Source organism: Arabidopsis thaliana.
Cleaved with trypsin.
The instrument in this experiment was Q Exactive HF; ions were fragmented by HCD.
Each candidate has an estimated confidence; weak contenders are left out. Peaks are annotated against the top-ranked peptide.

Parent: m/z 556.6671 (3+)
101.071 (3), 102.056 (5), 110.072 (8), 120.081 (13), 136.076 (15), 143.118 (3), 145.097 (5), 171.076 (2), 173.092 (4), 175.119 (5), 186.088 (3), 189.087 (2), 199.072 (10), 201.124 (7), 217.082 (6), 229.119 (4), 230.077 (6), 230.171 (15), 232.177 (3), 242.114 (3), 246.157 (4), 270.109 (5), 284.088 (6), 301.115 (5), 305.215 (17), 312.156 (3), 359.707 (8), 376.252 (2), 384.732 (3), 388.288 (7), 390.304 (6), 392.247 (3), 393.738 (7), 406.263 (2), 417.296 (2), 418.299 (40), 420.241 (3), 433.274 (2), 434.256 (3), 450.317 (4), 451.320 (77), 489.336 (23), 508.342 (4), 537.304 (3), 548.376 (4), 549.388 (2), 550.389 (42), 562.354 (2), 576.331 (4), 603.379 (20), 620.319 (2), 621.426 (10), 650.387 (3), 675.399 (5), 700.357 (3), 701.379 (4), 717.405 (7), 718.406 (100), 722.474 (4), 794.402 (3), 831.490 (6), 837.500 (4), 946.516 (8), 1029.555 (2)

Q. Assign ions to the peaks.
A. y1 (451.320), y2 (550.389), y3 (621.426), y4 (722.474), y5 (837.500), b1 (418.299), b2 (489.336), b3 (603.379), b4 (718.406), b5 (831.490), b6 (946.516), b4-NH3 (701.379), b7-H2O (1029.555), a1 (390.304), internal-TA-CO (145.097), internal-TA (173.092), internal-AN (186.088), internal-DT-CO (189.087), internal-DT-H2O (199.072), internal-DI-CO (201.124), internal-DT (217.082), internal-DI (229.119), internal-ND (230.077), internal-AND (301.115), intact tag (305.215)

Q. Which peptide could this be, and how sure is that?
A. (tmtpro)-LANDIDTAVK(tmtpro)
Conf.: 0.99

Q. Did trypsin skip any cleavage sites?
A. No site was missed.